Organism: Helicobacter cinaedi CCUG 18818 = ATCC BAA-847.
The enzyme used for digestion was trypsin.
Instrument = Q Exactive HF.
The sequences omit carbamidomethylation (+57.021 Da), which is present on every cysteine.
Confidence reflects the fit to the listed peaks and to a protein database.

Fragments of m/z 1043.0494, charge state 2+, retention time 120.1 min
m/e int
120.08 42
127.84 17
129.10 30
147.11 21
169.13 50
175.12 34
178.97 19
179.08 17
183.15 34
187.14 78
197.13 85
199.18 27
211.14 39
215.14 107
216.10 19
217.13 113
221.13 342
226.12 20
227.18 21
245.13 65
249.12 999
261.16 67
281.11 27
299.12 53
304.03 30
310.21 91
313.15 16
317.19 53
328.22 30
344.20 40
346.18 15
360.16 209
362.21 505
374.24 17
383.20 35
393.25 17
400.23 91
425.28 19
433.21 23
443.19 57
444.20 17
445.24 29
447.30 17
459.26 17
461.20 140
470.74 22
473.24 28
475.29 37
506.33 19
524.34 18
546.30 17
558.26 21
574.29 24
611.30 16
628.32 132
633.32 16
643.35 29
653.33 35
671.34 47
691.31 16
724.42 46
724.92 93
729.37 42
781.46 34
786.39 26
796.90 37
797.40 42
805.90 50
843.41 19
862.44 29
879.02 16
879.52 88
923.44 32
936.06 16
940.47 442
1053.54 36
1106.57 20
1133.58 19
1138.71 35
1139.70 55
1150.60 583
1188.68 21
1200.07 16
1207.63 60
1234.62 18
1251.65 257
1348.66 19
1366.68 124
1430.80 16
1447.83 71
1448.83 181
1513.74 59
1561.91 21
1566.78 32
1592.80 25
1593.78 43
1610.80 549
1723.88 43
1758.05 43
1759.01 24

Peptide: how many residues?
18 residues.

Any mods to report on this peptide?
None.

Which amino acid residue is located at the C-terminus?
R (arginine).

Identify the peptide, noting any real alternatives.
  TFILPFDTPLPNTPMPQR: 99%

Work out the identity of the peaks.
175.12: y1 | 400.23: y3 | 628.32: y5 | 729.37: y6 | 843.41: y7 | 940.47: y8 | 1053.54: y9 | 1150.60: y10 | 1251.65: y11 | 1366.68: y12 | 1513.74: y13 | 1610.80: y14 | 805.90: y14²⁺ | 1723.88: y15 | 862.44: y15²⁺ | 249.12: b2 | 362.21: b3 | 475.29: b4 | 383.20: y3-NH3 | 611.30: y5-NH3 | 923.44: y8-NH3 | 1133.58: y10-NH3 | 1234.62: y11-NH3 | 1348.66: y12-H2O | 1592.80: y14-H2O | 1593.78: y14-NH3 | 796.90: y14-H2O²⁺ | 344.20: b3-H2O | 221.13: a2 | 447.30: a4 | 183.15: internal-LP-CO | 199.18: internal-IL-CO | 211.14: internal-LP | 216.10: internal-NT | 217.13: internal-PF-CO | 226.12: internal-PQ | 227.18: internal-IL | 245.13: internal-PF | 313.15: internal-PNT | 360.16: internal-PFD | 374.24: internal-FIL | 461.20: internal-PFDT | 473.24: internal-LPFD | 558.26: internal-PFDTP | 671.34: internal-PFDTPL | 120.08: F immonium | 797.40: y14-H2O²⁺ M+1

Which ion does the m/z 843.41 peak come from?
m/z 843.41 is labelled y7, which refers to the last 7 residues (NTPMPQR), charge 1+.

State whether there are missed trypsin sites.
Missed sites: 0.

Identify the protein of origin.
Formate dehydrogenase-specific chaperone (HCBAA847_0621, A0AAI8MLN9), residues 78 to 95.

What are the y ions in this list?
y1, y3, y5, y6, y7, y8, y9, y10, y11, y12, y13, y14 and y15.